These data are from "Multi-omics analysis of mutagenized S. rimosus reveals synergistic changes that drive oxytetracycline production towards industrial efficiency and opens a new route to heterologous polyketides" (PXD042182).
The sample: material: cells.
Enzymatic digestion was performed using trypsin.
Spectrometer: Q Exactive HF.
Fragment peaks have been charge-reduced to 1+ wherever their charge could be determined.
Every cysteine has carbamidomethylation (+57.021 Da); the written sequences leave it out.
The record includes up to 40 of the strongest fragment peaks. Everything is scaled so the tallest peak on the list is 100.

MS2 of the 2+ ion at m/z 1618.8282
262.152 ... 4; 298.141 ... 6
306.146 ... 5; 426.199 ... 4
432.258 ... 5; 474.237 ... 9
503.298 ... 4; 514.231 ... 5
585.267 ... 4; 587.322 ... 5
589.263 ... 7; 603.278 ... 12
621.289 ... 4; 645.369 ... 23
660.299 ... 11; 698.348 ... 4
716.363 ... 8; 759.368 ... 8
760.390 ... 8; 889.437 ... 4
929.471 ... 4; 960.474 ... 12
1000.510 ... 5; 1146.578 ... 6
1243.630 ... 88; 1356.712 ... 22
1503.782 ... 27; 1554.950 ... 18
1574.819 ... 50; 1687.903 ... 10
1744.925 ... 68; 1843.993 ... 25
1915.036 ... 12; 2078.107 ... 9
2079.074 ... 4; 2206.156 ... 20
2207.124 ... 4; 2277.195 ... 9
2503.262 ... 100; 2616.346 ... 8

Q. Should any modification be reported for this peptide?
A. No, none to report.

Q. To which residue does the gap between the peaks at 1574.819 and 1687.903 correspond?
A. For a gap of 113.084, the match is leucine or isoleucine (L/I), with residue mass 113.084.

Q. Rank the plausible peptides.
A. ESVSFALPEAGAYAVGIAFLPSVAEDAAAAVSR
How sure: 0.99

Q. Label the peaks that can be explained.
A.
* 1243.630 = y13
* 1744.925 = y18
* 1574.819 = y16
* 1503.782 = y15
* 1843.993 = y19
* 645.369 = y7
* 1356.712 = y14
* 2206.156 = y23
* 1915.036 = y20
* 960.474 = b9
* 603.278 = b6-H2O
* 1687.903 = y17
* 2277.195 = b23
* 2078.107 = y21
* 716.363 = b7-H2O
* 760.390 = y8
* 589.263 = internal PEAGAY
* 298.141 = b3-H2O
* 1146.578 = y12
* 432.258 = y4
* 306.146 = internal SFA
* 889.437 = y9
* 426.199 = internal PEAGA
* 262.152 = y2
* 503.298 = y5
* 621.289 = b6

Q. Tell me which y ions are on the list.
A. y2, y4, y5, y7, y8, y9, y12, y13, y14, y15, y16, y17, y18, y19, y20, y21 and y23.

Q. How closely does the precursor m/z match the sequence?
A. From the calculated m/z, 1618.8273, an error of +0.5 ppm follows.

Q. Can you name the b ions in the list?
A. b6, b9 and b23.

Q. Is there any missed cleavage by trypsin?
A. No missed sites.